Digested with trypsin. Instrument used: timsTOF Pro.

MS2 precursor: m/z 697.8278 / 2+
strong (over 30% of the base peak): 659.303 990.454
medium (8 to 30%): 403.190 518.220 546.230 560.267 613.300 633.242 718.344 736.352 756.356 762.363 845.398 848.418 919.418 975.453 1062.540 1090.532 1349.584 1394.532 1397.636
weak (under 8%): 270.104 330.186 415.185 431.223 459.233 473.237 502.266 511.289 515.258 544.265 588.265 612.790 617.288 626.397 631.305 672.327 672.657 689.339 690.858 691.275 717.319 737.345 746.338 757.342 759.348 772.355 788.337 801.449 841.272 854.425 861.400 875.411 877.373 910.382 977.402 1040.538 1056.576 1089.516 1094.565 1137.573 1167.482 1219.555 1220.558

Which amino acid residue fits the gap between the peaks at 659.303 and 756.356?
The difference is 97.053, which corresponds to proline (P), residue mass 97.053.

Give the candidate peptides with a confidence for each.
IMLDGEPYAVEAS, probability 0.99

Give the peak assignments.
[(431.223, "internal PYAV"), (473.237, "b4"), (560.267, "internal PYAVE"), (631.305, "a6"), (659.303, "b6"), (736.352, "y7"), (756.356, "b7"), (919.418, "b8"), (990.454, "b9"), (1089.516, "b10")]